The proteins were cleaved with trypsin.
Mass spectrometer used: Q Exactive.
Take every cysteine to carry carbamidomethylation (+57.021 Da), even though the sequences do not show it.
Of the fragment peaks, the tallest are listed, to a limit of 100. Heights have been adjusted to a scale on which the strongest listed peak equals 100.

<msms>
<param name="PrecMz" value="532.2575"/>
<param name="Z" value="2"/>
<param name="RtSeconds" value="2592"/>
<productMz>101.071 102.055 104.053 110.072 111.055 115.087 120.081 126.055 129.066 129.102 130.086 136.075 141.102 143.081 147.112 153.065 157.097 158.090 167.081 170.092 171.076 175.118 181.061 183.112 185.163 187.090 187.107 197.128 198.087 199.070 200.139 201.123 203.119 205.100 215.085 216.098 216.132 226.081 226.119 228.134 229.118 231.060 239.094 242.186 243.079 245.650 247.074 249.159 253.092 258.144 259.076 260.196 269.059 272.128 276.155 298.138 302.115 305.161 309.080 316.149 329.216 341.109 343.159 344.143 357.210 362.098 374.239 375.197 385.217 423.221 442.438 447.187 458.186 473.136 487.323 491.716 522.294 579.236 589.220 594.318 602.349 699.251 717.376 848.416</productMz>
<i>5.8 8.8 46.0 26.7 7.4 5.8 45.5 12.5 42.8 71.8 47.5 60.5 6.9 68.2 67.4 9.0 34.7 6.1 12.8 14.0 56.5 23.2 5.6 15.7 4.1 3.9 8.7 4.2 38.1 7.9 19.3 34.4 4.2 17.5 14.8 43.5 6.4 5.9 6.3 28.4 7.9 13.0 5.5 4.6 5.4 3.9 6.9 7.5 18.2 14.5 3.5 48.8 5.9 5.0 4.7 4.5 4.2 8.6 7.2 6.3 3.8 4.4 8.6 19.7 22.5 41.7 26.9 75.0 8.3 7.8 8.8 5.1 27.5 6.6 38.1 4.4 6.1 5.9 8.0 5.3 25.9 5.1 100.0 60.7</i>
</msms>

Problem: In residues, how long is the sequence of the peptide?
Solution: 9 amino acid residues.

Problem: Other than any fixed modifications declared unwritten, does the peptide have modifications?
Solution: None to report.

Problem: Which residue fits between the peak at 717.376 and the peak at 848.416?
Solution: The separation is 131.040, consistent with methionine (M) at residue mass 131.040.

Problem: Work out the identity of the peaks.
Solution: 147.112 (y1 +K), 260.196 (y2 +L), 374.239 (y3 +N), 487.323 (y4 +L), 602.349 (y5 +D), 717.376 (y6 +D), 848.416 (y7 +M), 216.098 (b2 +NT), 129.102 (y1-H2O), 130.086 (y1-NH3), 242.186 (y2-H2O), 357.210 (y3-NH3), 198.087 (b2-H2O), 199.070 (b2-NH3), 343.159 (DLN internal), 344.143 (DDL internal), 362.098 (MDD internal), 458.186 (DDLN internal), 104.053 (M immonium)

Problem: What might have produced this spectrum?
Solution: {"NTMDDLNLK": 0.99}

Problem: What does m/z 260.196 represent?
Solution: m/z 260.196, ion y2, the last 2 residues (LK), charge 1+.

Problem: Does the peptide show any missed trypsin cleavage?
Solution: None were missed.

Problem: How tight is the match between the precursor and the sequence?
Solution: Theoretical m/z = 532.2581, thus error = -1.0 ppm.

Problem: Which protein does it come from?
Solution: Uncharacterized protein (HMPREF9195_00429, A0AA87NTM1, Treponema medium), residues 824 to 832.